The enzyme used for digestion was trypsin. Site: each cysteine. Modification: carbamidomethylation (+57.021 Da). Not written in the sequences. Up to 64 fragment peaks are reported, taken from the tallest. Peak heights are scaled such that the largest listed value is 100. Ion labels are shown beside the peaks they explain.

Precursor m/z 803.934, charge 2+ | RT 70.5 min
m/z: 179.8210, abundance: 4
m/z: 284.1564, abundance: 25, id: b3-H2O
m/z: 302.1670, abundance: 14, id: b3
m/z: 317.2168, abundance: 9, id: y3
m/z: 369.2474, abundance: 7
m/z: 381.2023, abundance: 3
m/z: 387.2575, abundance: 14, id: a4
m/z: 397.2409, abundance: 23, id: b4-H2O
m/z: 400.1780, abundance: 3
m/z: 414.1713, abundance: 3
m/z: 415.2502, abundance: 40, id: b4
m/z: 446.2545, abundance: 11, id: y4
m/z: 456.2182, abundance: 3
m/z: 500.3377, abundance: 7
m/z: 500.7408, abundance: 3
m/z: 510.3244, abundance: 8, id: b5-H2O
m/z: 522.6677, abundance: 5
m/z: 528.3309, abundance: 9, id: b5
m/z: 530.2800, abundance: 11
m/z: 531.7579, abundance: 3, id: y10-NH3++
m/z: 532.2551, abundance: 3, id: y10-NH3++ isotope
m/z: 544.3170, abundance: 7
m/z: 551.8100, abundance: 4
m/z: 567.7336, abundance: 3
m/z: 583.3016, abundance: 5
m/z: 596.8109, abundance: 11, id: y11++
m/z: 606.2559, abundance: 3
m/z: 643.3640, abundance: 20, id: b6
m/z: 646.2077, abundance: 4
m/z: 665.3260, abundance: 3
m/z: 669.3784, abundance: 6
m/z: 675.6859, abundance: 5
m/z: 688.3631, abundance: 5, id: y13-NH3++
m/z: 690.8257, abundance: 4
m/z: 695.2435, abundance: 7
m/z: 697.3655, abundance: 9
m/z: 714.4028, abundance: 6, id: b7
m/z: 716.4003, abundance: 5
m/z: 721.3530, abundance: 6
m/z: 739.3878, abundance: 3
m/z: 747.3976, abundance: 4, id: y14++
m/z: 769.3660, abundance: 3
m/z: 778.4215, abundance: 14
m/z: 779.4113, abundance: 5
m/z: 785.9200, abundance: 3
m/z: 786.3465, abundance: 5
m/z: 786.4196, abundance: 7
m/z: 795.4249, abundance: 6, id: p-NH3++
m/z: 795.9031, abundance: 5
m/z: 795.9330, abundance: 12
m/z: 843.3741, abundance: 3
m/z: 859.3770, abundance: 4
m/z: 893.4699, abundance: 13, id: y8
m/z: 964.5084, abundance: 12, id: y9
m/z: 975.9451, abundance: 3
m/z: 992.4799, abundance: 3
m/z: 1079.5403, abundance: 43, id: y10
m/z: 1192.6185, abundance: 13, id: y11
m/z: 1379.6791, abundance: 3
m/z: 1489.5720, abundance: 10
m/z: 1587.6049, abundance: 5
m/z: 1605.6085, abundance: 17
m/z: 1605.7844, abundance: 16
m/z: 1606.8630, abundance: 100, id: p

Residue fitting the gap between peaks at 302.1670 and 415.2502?
The separation is 113.0832, consistent with leucine or isoleucine (L/I) at residue mass 113.0841.

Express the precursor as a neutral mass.
Neutral mass: 1605.853 Da; formula: (m/z − 1.00728) × 2.

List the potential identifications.
- ITSLLDANSFVEIGK | 0.99

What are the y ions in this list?
y3, y4, y8, y9, y10, y11 and y14.